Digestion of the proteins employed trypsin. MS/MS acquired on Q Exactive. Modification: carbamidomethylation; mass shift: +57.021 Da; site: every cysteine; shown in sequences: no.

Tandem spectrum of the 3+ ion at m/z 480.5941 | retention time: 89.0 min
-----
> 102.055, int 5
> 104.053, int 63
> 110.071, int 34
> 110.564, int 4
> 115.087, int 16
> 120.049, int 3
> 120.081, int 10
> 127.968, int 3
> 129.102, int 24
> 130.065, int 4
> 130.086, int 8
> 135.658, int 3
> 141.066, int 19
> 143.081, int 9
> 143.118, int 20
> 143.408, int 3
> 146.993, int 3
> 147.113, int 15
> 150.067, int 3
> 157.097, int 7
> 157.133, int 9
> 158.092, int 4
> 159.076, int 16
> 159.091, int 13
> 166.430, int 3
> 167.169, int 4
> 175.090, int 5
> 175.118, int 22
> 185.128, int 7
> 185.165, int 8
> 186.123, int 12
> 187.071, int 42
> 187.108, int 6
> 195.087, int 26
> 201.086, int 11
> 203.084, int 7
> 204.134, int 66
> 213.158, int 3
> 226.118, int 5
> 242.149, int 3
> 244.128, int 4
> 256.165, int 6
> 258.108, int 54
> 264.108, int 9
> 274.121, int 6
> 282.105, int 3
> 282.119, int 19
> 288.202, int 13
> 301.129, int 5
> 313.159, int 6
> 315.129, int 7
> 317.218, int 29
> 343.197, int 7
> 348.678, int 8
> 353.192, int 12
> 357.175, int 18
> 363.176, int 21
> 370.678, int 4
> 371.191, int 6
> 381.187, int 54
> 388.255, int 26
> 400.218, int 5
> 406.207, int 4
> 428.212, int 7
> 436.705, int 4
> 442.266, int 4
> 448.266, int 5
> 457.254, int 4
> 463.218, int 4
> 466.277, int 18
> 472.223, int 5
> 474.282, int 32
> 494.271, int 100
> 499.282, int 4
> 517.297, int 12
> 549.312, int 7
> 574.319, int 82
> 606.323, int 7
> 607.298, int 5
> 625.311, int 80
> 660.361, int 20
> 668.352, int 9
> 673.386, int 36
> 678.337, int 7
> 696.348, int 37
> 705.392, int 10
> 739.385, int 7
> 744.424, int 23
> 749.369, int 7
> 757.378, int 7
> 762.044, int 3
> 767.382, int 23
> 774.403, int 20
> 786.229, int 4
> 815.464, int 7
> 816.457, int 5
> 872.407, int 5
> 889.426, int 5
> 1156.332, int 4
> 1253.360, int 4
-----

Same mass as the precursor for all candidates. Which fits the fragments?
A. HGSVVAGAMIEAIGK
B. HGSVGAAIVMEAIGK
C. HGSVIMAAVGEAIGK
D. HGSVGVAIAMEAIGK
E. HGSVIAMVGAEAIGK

C, which is HGSVIMAAVGEAIGK.

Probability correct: 0.99
Fragment ions:
147.113  y1
204.134  y2
317.218  y3
388.255  y4
517.297  y5
574.319  y6
673.386  y7
744.424  y8
815.464  y9
195.087  b2
282.119  b3
381.187  b4
494.271  b5
625.311  b6
313.159  b6^2
696.348  b7
348.678  b7^2
767.382  b8
129.102  y1-H2O
130.086  y1-NH3
186.123  y2-H2O
187.108  y2-NH3
499.282  y5-H2O
264.108  b3-H2O
363.176  b4-H2O
607.298  b6-H2O
678.337  b7-H2O
749.369  b8-H2O
353.192  a4
466.277  a5
668.352  a7
739.385  a8
115.087  internal AA-CO
143.081  internal AA
157.097  internal VG
157.133  internal AI-CO
159.076  internal GE-CO
175.090  internal MA-CO
185.128  internal AI
185.165  internal VI-CO
187.071  internal GE
201.086  internal EA
203.084  internal MA
213.158  internal VI
226.118  internal GSV-H2O
242.149  internal AAV
244.128  internal GSV
258.108  internal GEA
274.121  internal MAA
357.175  internal AVGE
371.191  internal GEAI
102.055  imm(E)
104.053  imm(M)
110.071  imm(H)